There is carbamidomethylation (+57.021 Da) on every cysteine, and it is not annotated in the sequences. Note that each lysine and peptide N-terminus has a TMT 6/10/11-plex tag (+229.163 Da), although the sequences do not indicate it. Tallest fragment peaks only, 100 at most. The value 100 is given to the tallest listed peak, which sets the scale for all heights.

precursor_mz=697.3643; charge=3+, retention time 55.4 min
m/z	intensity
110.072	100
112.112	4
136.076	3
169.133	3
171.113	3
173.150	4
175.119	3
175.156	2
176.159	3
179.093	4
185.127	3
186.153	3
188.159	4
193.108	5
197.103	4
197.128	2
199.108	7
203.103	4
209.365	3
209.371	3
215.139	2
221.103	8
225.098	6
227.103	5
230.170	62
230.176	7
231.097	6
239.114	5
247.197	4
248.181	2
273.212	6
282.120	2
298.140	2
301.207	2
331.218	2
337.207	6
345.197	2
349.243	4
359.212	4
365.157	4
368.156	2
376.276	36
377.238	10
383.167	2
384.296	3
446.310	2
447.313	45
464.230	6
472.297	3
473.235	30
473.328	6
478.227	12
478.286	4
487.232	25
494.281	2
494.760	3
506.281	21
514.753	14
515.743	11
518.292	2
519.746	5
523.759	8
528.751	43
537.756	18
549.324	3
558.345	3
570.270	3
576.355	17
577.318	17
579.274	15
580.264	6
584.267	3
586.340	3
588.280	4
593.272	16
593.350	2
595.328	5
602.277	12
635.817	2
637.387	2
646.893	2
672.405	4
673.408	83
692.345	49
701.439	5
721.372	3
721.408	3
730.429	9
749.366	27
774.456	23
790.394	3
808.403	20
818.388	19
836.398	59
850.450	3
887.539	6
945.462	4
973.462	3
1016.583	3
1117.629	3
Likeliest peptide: FEAN[+0.9840]GSHTEITPEAK
How sure: 99%
PTMs: deamidation on N4 | Formula: C86[13C]8H146N20[15N]2O31 | Theoretical neutral mass: 2089.0733 Da | Cleavages seen: 14 of 14 | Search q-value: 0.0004 | Protein: Ankyrin-3 (ANK3, Q12955) | Organism: Homo sapiens | Measured neutral mass: 2089.071 Da | Order taken from the database: none
Annotated peaks: Imm-H (110.072), internal-TP-CO (171.113), internal-SH-CO (197.103), internal-IT-H2O (197.128), internal-TP (199.108), internal-TE-CO (203.103), internal-IT (215.139), internal-HT-H2O (221.103), internal-SH (225.098), internal-PE (227.103), intact tag (230.170), internal-TE (231.097), internal-HT (239.114), internal-GSH (282.120), internal-PEA (298.140), y4++ (337.207), a1 (349.243), internal-HTE (368.156), y1 (376.276), b1 (377.238), internal-GSHT (383.167), y2 (447.313), b7-H2O++ (478.227), a2 (478.286), b7++ (487.232), b2 (506.281), b8-H2O++ (528.751), b8++ (537.756), a3 (549.324), y3-H2O (558.345), y3 (576.355), b3 (577.318), b9-H2O++ (593.272), b9++ (602.277), y4 (673.408), b4 (692.345), a5 (721.372), b5 (749.366), y5 (774.456), a6 (808.403), b6-H2O (818.388), b6 (836.398), y6 (887.539), a7 (945.462), b7 (973.462), y7 (1016.583), y8 (1117.629)

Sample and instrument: The biological source of the sample is Homo sapiens. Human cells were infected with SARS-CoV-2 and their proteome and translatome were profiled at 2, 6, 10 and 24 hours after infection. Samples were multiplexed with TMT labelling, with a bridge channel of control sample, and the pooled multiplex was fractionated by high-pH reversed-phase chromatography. Peptides were generated by digestion with trypsin. Data were collected with HCD fragmentation on Q Exactive HF.